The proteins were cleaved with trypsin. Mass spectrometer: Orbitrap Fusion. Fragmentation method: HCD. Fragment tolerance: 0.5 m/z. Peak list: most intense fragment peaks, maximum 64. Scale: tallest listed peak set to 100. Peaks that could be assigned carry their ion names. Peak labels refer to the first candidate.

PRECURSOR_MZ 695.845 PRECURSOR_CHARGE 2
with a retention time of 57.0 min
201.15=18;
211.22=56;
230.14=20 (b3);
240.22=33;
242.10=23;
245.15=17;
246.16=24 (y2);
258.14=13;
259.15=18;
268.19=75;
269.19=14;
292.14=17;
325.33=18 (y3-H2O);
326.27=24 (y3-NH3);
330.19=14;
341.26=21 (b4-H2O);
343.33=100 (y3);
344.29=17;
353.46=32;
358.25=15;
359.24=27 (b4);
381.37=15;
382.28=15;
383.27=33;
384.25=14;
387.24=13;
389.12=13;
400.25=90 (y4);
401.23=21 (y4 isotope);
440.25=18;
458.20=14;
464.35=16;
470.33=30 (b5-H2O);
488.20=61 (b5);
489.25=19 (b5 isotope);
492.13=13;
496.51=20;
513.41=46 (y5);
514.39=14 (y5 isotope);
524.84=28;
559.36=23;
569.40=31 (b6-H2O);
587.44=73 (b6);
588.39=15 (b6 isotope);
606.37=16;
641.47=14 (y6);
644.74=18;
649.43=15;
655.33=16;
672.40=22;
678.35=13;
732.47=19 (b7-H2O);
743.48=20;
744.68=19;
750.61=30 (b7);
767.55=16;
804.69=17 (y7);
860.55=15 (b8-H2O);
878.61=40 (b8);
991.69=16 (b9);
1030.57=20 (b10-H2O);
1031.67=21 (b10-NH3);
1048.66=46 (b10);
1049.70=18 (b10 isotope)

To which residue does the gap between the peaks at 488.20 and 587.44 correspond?
The two peaks differ by 99.24; this matches valine (V), residue mass 99.07.

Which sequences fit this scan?
1) TGAEEVYQLGPLN [99%]

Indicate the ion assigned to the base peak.
The peak at m/z 343.33 is assigned to y3, which represents the last 3 residues (PLN), charge 1+.